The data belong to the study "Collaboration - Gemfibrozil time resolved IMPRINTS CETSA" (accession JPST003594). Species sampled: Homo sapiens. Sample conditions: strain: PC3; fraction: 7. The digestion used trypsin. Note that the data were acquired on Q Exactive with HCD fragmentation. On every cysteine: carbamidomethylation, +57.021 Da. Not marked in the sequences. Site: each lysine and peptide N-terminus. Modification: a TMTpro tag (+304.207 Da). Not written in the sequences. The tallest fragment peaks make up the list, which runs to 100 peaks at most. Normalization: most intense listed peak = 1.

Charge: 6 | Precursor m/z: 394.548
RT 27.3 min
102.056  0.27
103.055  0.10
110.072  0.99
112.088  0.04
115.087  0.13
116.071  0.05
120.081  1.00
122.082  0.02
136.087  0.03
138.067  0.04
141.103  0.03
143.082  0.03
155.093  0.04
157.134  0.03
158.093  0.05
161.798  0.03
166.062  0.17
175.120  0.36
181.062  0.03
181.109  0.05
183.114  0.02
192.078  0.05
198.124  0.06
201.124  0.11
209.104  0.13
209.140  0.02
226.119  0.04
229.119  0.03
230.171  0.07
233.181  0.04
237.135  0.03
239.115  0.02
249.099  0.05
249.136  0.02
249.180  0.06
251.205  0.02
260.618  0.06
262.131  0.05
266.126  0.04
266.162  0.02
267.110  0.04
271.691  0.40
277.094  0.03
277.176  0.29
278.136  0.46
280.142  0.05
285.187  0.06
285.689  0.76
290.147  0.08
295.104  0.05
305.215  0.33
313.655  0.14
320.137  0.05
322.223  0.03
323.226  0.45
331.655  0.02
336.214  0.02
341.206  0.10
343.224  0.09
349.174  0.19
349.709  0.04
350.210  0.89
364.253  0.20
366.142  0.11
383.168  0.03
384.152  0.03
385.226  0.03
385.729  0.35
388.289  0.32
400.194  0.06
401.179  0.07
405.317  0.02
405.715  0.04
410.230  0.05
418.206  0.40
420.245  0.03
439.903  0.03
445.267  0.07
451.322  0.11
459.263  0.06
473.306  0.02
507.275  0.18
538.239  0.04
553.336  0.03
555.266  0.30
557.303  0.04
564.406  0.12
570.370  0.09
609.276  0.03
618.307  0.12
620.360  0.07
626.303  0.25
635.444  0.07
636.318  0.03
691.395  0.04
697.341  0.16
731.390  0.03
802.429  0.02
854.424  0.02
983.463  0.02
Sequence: KHEAFESDLAAHQDR
ID confidence: probable, 90%
Calculated monoisotopic mass: 2361.2323 Da
Explained intensity: 42%
Bond coverage: 7 of 14
What each peak is:
| m/z | ion |
|---|---|
| 102.056 | E immonium |
| 110.072 | H immonium |
| 112.088 | R-NH3 immonium |
| 120.081 | F immonium |
| 158.093 | y1-NH3 |
| 175.120 | y1 |
| 278.136 | y4++ |
| 280.142 | int AAH |
| 290.147 | y2 |
| 305.215 | tag ion |
| 313.655 | y5++ |
| 349.174 | y6++ |
| 400.194 | y3-H2O |
| 401.179 | y3-NH3 |
| 405.715 | y7++ |
| 418.206 | y3 |
| 538.239 | y4-NH3 |
| 555.266 | y4 |
| 609.276 | y5-NH3 |
| 626.303 | y5 |
| 697.341 | y6 |